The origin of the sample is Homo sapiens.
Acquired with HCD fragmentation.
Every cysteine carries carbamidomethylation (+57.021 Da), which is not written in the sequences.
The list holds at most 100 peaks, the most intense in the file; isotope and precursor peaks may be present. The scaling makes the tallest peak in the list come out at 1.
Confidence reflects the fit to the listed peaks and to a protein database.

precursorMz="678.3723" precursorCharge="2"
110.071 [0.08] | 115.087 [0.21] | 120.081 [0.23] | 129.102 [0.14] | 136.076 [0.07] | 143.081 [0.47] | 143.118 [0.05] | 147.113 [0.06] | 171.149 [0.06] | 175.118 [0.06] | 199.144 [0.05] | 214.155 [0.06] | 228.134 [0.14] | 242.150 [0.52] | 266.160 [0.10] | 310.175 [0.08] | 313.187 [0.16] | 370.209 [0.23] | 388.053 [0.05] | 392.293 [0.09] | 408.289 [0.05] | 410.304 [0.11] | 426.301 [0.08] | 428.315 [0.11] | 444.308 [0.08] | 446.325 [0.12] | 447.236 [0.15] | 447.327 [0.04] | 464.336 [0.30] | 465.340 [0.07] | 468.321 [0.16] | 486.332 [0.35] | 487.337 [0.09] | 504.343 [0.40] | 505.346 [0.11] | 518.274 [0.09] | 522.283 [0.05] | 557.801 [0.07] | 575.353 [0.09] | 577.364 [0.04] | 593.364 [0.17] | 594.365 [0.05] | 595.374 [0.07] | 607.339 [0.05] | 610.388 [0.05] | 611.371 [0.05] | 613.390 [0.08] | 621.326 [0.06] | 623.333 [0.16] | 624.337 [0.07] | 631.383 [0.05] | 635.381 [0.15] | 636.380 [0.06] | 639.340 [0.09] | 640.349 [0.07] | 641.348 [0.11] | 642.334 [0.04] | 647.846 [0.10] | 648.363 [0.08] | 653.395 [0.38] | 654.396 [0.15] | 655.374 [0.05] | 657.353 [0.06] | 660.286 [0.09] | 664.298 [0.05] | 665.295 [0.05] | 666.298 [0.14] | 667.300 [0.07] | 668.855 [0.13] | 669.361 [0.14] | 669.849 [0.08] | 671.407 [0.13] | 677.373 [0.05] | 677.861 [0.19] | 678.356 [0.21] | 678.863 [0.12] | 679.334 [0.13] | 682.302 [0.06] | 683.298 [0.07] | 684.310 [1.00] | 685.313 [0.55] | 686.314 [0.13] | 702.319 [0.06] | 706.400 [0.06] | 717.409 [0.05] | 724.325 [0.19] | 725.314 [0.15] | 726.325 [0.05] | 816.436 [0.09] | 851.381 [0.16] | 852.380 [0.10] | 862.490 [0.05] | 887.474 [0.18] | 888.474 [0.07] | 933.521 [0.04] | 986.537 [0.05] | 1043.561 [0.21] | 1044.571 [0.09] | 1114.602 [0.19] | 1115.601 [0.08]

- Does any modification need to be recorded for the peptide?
  Yes, carbamylation on the N-terminus.

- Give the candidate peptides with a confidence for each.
  [Carbamyl]-VVAGVANALAHKY (fairly high, 90%)

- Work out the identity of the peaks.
  242.150	b2
143.081	b1
370.209	b4
115.087	a1
1043.561	y10
1114.602	y11
887.474	y8
313.187	b3
447.236	y3
228.134	internal VAG
669.361	precursor-H2O++
816.436	y7
1044.571	y10 M+1
518.274	y4
1115.601	y11 M+1
310.175	y2
110.071	imm H
136.076	imm Y
888.474	y8 M+1
557.801	y11++
214.155	a2
986.537	y9
607.339	y12++
522.283	y10++

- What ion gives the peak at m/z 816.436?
  m/z 816.436 corresponds to y7, i.e. the last 7 residues (NALAHKY), charge 1+.

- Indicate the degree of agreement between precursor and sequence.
  m/z (calc) = 678.3751; error = -4.2 ppm.

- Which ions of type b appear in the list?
  b1, b2, b3 and b4.